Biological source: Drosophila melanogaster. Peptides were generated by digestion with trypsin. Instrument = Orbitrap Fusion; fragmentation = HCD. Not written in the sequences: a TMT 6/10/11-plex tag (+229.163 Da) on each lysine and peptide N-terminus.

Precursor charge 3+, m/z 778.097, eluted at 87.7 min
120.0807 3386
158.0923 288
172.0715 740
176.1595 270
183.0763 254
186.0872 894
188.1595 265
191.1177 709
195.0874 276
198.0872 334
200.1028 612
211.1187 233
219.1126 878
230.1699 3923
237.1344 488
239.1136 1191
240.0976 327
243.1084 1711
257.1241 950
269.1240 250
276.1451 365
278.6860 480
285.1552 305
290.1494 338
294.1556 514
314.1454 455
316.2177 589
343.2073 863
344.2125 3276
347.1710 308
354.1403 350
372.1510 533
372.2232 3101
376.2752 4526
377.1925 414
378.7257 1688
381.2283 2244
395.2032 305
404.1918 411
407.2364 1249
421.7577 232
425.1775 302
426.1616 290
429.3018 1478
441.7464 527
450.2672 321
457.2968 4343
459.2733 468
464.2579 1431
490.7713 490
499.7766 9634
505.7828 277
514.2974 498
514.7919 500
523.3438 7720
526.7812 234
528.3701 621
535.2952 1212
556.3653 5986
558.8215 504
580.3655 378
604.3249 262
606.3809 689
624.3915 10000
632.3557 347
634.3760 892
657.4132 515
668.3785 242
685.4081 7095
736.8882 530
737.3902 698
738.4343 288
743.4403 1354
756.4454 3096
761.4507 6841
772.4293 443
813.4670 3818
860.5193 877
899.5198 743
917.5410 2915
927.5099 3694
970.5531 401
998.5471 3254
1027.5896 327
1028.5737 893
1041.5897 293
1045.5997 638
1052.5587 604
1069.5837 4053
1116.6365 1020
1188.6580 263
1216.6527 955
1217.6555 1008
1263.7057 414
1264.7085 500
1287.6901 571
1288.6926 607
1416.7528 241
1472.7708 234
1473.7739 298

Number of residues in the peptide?
Peptide length = 18 residues.

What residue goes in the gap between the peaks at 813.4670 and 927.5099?
The residue mass of asparagine (N) is 114.0429, which matches the gap of 114.0429.

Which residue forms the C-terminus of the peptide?
K, lysine.

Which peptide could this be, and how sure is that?
NLVEAGNAAFAQGVHTFK (99%)

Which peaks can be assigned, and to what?
376.2752	y(1)
523.3438	y(2)
624.3915	y(3)
761.4507	y(4)
381.2283	y(4)²⁺
860.5193	y(5)
917.5410	y(6)
459.2733	y(6)²⁺
1045.5997	y(7)
1116.6365	y(8)
558.8215	y(8)²⁺
1263.7057	y(9)
632.3557	y(9)²⁺
344.2125	b(1)
457.2968	b(2)
556.3653	b(3)
685.4081	b(4)
756.4454	b(5)
813.4670	b(6)
927.5099	b(7)
998.5471	b(8)
1069.5837	b(9)
1216.6527	b(10)
1287.6901	b(11)
1472.7708	b(13)
606.3809	y(3)-H2O
743.4403	y(4)-H2O
372.2232	y(4)-H2O²⁺
421.7577	y(5)-H2O²⁺
450.2672	y(6)-H2O²⁺
1027.5896	y(7)-H2O
1028.5737	y(7)-NH3
514.2974	y(7)-H2O²⁺
514.7919	y(7)-NH3²⁺
668.3785	b(4)-NH3
738.4343	b(5)-H2O
1052.5587	b(9)-NH3
316.2177	a(1)
429.3018	a(2)
528.3701	a(3)
657.4132	a(4)
899.5198	a(7)
970.5531	a(8)
1041.5897	a(9)
1188.6580	a(10)
772.4293	precursor-NH3³⁺
158.0923	internal NA-CO
172.0715	internal GN
186.0872	internal NA
191.1177	internal AF-CO
200.1028	internal AQ
211.1187	internal HT-CO
219.1126	internal AF
237.1344	internal VH
239.1136	internal HT
243.1084	internal AGN
257.1241	internal NAA
285.1552	internal QGV
290.1494	internal AAF
294.1556	internal GVH
314.1454	internal AGNA
347.1710	internal FAQ
372.1510	internal EAGN
395.2032	internal GVHT
404.1918	internal NAAF
120.0807	F immonium
230.1699	intact tag
1217.6555	b(10) iso1
1264.7085	y(9) iso1
1288.6926	b(11) iso1
1473.7739	b(13) iso1

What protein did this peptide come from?
RH39096p (CtsK2, A1ZAU4), residues 141 to 158.

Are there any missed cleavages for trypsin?
No missed cleavages.